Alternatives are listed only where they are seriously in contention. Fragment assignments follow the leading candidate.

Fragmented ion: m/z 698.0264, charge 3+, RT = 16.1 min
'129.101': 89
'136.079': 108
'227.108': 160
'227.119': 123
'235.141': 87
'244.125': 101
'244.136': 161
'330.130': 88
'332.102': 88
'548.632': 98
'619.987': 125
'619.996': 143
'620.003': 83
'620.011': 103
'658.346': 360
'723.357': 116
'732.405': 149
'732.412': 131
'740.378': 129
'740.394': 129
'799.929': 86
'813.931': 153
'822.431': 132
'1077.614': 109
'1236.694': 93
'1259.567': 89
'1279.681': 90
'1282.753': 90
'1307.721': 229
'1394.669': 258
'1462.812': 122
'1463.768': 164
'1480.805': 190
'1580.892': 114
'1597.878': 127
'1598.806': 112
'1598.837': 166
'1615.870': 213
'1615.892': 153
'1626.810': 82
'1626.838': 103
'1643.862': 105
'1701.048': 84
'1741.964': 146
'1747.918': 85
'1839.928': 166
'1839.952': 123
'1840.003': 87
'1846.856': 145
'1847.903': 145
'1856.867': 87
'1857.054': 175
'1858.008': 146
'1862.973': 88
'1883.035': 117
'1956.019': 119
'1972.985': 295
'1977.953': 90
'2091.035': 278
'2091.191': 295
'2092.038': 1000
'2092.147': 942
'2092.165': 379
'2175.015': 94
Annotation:
2092.038 prec
1972.985 b18
1307.721 b12-NH3
1615.870 a15
1480.805 b14
1463.768 b14-NH3
244.136 b2
227.108 b2-NH3
813.931 b15-NH3^2+
732.405 b14-NH3^2+
1858.008 b17
822.431 b15^2+
740.378 b7
1839.952 b17-H2O
1462.812 b14-H2O
723.357 b7-NH3
1643.862 b15
1626.838 b15-NH3
332.102 y3-H2O
330.130 internal-VDD
Putative peptide: SRPGRGEPRFIAVGYVDDT
Reliability: 90%
Modified residues: none; Molecular formula: C91H142N28O29; Intensity explained: 36%; Bonds covered: 6 of 18; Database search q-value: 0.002; Protein: HLA class I histocompatibility antigen, A alpha chain (HLA-A, P04439); Position in protein: 37-55; Taxon: Homo sapiens; Observed mass: 2091.057 Da

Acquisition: Taxonomy: Homo sapiens. Sample details: run type: fraction series; strain: IHW09023; material: HLA-homozygous B lymphoblastoid cells; medium: RPMI with 15% fetal bovine serum and sodium pyruvate; extract: HLA-DQ-bound peptides (SPVL3 antibody affinity eluate); fraction: RP-HPLC fraction 21. Take into account that no protease digestion was applied to these peptides. Instrument | TripleTOF 5600.